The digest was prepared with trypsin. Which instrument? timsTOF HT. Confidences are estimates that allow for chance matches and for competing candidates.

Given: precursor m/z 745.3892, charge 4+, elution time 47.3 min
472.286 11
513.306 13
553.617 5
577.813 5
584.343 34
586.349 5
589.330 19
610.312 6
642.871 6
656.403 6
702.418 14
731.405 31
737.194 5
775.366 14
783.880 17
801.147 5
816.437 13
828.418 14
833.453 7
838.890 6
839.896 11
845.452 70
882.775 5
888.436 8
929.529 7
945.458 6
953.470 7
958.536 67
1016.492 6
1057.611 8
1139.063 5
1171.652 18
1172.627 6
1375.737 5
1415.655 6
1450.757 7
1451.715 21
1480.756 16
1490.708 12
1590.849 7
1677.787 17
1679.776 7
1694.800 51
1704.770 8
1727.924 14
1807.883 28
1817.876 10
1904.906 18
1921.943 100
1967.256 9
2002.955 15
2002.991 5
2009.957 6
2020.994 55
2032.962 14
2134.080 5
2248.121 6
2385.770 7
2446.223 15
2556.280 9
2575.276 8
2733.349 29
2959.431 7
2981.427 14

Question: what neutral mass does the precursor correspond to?
2977.528 Da, which is the difference m/z − 1.00728 multiplied by 4.

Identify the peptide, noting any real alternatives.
{"KGDVLAFNIVNIQDSSSNKDMITNNLK": "99%"}

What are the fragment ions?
{"y17": 1921.943, "b8": 845.452, "b9": 958.536, "y18": 2020.994, "y15": 1694.800, "b6": 584.343, "b7": 731.405, "y16": 1807.883, "y13": 1451.715, "y5": 589.330, "y17-NH3": 1904.906, "b11": 1171.652, "y15-NH3": 1677.787, "y14++": 783.880, "b8-NH3": 828.418, "y14-NH3++": 775.366, "y6": 702.418, "y7-NH3": 816.437, "b5": 513.306, "b10": 1057.611, "y7": 833.453, "y20": 2248.121, "y15-H2O++": 838.890, "b12++": 642.871, "b21++": 1139.063, "b11-NH3++": 577.813, "y18-H2O": 2002.991, "y19": 2134.080}